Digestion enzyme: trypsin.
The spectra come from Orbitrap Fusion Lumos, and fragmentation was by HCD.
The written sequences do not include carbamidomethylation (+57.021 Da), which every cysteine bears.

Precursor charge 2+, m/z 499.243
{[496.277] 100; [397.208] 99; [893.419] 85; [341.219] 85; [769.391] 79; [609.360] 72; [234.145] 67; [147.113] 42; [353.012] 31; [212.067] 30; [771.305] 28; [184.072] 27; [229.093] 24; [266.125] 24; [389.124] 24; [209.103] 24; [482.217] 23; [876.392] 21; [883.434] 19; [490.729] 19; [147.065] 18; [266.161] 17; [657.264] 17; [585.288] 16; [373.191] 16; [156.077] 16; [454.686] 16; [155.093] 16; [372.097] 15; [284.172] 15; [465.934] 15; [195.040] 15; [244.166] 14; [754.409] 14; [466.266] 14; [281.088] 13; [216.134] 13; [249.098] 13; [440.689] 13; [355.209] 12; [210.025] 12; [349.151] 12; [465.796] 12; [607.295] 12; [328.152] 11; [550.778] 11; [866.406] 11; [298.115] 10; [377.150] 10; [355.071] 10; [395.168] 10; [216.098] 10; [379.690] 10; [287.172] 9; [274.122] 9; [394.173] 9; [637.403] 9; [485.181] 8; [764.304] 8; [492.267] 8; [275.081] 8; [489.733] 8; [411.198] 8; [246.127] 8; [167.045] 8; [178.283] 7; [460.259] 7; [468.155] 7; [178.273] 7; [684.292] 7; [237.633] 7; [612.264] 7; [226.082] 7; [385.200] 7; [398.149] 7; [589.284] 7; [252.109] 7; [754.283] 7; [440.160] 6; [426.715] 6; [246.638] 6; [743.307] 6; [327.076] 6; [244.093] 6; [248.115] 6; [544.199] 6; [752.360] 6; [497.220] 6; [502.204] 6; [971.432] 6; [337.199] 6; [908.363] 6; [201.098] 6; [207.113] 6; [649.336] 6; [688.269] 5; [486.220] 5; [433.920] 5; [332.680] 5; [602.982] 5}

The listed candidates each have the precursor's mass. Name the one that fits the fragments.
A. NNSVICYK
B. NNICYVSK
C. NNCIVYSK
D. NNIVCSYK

Candidate C: NNCIVYSK. b and y ions matched in the spectrum: 5 for A, 8 for B, 11 for C and 6 for D.

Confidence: 0.99
Peak labels: [(496.277, "y4"), (397.208, "y3"), (769.391, "y6"), (609.360, "y5"), (234.145, "y2"), (147.113, "y1"), (212.067, "b2-NH3"), (229.093, "b2"), (389.124, "b3"), (883.434, "y7"), (490.729, "p-NH3^2"), (373.191, "int. CIV"), (372.097, "b3-NH3"), (216.134, "y2-H2O"), (866.406, "y7-NH3"), (485.181, "b4-NH3"), (385.200, "y6^2"), (752.360, "y6-NH3"), (502.204, "b4"), (201.098, "a2")]